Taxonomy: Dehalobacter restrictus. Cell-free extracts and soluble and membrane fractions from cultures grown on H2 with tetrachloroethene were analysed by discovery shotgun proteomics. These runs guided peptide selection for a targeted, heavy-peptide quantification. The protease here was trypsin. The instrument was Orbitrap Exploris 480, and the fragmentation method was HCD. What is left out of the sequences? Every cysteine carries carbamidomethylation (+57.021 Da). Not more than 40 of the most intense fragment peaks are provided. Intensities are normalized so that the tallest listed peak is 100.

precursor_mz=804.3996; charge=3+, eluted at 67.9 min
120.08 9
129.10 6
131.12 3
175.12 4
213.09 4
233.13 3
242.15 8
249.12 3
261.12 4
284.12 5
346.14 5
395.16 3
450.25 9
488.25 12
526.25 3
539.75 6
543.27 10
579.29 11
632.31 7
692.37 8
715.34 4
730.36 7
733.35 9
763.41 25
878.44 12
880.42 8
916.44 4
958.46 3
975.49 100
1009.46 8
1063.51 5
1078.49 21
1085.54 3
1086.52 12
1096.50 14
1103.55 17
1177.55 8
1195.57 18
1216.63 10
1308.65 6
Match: KMGDTVTFESVIQPDALEFQR
Certainty: 0.99
Could also be: n/a
Modifications: none | Formula: C106H167N27O35S | Monoisotopic mass: 2410.1839 Da | Precursor error: -2.9 ppm | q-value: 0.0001
Annotation:
120.08 9 Imm-F
129.10 6 n/a
131.12 3 n/a
175.12 4 y1
213.09 4 internal PD
233.13 3 n/a
242.15 8 internal IQ
249.12 3 internal TF
261.12 4 n/a
284.12 5 internal PDA
346.14 5 n/a
395.16 3 n/a
450.25 9 y3
488.25 12 y8^2
526.25 3 internal PDALE
539.75 6 b10-H2O^2
543.27 10 y9-H2O^2
579.29 11 y4
632.31 7 b6
692.37 8 y5
715.34 4 b7-H2O
730.36 7 n/a
733.35 9 b7
763.41 25 y6
878.44 12 y7
880.42 8 b8
916.44 4 n/a
958.46 3 y8-NH3
975.49 100 y8
1009.46 8 b9
1063.51 5 n/a
1078.49 21 b10-H2O
1085.54 3 y9-H2O
1086.52 12 y9-NH3
1096.50 14 b10
1103.55 17 y9
1177.55 8 b11-H2O
1195.57 18 b11
1216.63 10 y10
1308.65 6 b12